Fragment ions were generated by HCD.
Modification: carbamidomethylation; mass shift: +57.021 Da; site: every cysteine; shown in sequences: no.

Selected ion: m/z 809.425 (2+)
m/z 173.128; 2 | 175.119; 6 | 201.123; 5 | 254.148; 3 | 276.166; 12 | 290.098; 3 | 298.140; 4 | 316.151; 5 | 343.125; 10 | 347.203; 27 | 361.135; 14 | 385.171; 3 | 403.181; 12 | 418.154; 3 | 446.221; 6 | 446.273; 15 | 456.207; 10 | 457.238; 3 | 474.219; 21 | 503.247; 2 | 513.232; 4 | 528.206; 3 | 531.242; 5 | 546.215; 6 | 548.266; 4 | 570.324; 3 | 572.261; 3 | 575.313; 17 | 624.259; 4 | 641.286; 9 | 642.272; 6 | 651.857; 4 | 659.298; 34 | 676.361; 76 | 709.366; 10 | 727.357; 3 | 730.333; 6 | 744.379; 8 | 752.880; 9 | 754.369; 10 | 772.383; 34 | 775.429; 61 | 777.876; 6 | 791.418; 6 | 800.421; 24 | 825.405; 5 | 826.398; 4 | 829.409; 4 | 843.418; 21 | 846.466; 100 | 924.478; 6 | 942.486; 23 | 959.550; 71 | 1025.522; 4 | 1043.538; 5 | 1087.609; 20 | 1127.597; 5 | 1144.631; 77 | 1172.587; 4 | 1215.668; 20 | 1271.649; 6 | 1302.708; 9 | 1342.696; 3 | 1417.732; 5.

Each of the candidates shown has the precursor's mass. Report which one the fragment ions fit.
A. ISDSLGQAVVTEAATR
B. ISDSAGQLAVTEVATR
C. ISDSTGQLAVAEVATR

Selected: B, ISDSAGQLAVTEVATR.

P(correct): 99%
Peak annotations:
175.119: y1
276.166: y2
347.203: y3
446.273: y4
575.313: y5
676.361: y6
775.429: y7
846.466: y8
959.550: y9
1087.609: y10
1144.631: y11
1215.668: y12
1302.708: y13
651.857: y13++
1417.732: y14
709.366: y14++
752.880: y15++
201.123: b2
316.151: b3
403.181: b4
474.219: b5
531.242: b6
659.298: b7
772.383: b8
843.418: b9
942.486: b10
1043.538: b11
1172.587: b12
1271.649: b13
1342.696: b14
1127.597: y11-NH3
298.140: b3-H2O
385.171: b4-H2O
456.207: b5-H2O
513.232: b6-H2O
641.286: b7-H2O
642.272: b7-NH3
754.369: b8-H2O
825.405: b9-H2O
826.398: b9-NH3
924.478: b10-H2O
1025.522: b11-H2O
173.128: a2
446.221: a5
503.247: a6
800.421: parent-H2O++
290.098: internal-SDS
361.135: internal-SDSA